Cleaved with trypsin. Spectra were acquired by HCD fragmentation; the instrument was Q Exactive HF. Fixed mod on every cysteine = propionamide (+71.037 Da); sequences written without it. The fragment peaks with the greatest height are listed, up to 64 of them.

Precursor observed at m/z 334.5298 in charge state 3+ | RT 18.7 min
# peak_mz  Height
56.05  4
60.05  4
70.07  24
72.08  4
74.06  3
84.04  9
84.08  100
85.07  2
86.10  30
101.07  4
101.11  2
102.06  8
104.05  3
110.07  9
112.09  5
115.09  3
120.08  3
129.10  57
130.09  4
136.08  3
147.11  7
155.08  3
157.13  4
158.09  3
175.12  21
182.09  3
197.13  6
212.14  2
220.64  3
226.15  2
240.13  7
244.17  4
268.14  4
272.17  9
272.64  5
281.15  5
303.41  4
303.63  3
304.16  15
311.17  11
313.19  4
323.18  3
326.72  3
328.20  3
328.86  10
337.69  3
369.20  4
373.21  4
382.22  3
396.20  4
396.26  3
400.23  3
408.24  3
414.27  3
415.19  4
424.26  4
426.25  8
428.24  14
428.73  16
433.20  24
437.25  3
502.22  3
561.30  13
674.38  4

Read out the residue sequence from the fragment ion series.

The neutral mass is 1000.568 Da for the 3+ precursor at m/z 334.5298.

y fragments, read from the C-terminus, starting with one water and one proton (19.018):
y1 175.12: +156.10 = R
y2 304.16: +129.04 = E
y3 433.20: +129.04 = E
y4 561.30: +128.10 = K
y5 674.38: +113.08 = L/I
Subtracting the last y ion from MH+: 327.19 = a gap that this step does not resolve

From these steps alone: {327.19}LKEER. Each L may be isoleucine.

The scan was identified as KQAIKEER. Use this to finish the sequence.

327.19: KQA, 327.191 by calculation
Peptide mass: 1000.567 Da (calculated).

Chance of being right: 99%
Peak labels: 84.08 -> immonium K-NH3; 86.10 -> immonium L/I; 433.20 -> y3; 175.12 -> y1; 428.73 -> y7-NH3^2; 304.16 -> y2; 428.24 -> y7-H2O^2; 561.30 -> y4; 311.17 -> b3-NH3; 328.86 -> prec-NH3^3; 84.04 -> immonium E-H2O; 102.06 -> immonium E; 240.13 -> b2-NH3; 272.64 -> y4-NH3^2; 281.15 -> y4^2; 112.09 -> immonium R-NH3; 101.07 -> immonium Q; 415.19 -> y3-H2O; 373.21 -> y6^2; 313.19 -> int. QAI; 674.38 -> y5; 424.26 -> b4-NH3; 158.09 -> y1-NH3; 120.08 -> b2-H2O^2; 328.20 -> b3; 337.69 -> y5^2; 437.25 -> y7^2; 212.14 -> b4-H2O^2; 101.11 -> a1